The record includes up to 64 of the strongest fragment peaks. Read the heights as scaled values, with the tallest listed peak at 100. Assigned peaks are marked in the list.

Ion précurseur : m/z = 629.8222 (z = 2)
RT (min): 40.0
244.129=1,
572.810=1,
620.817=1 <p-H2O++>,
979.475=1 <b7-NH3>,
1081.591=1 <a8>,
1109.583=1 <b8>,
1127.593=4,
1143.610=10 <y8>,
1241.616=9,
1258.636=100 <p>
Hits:
  DRYNRKYLM [90%]
Mods: none; Share of listed intensity explained: 88%; Bonds covered: 2 of 8; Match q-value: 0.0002; Observed mass: 1257.630 Da; Stretches of unproven order: R2-L8

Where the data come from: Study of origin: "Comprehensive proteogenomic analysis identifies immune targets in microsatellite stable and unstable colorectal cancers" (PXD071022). The sample analysed here came from Homo sapiens. Sample details: material: primary tumor tissue (colon); clinical group: colorectal adenocarcinoma; extract: HLA class I peptides (W6/32 immunoprecipitation). No protease was used to prepare these peptides. The instrument used was Orbitrap Ascend.